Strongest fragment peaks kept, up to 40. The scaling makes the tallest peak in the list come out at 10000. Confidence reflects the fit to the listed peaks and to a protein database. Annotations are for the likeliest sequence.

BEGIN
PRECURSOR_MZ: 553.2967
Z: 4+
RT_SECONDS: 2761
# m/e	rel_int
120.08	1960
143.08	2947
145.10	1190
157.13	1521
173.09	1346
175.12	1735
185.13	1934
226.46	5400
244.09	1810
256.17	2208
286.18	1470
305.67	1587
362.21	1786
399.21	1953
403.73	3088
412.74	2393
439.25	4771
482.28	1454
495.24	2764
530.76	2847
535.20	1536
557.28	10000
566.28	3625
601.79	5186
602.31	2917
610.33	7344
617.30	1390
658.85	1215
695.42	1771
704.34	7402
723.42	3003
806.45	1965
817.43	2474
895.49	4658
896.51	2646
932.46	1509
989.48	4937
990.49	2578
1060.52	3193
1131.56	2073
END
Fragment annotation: 120.08: b2-NH3++, 143.08: int(AA), 145.10: int(TA-CO), 157.13: int(AL-CO), 173.09: int(TA), 175.12: y1, 185.13: int(AL), 244.09: int(AGD), 286.18: int(LTA), 305.67: b5++, 362.21: b6++, 399.21: y3, 403.73: b7-H2O++, 412.74: b7++, 439.25: b8-H2O++, 482.28: b4, 495.24: y9++, 530.76: y10++, 557.28: y5, 566.28: y11++, 601.79: y12++, 610.33: b5, 695.42: a6, 704.34: y6, 723.42: b6, 806.45: b7-H2O, 817.43: y7, 895.49: b8, 932.46: y8, 989.48: y9, 1060.52: y10, 1131.56: y11
Matches:
1) VRPEQLTALAAAGDLFGTSHR | 99%
Modifications: none
Calculated mass: 2209.1604 Da
Precursor mass error: -1.2 ppm
Intensity explained: 83%
Backbone bonds with an ion: 15 of 20
Precursor neutral mass: 2209.158 Da

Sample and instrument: Conditions of this sample: organism: Mycobacterium smegmatis; material: cell lysate immunoprecipitate; treatment: anti-FLAG pull-down; time: 12 h growth. Protease: trypsin. Instrument used: orbitrap. Fragmentation used: HCD.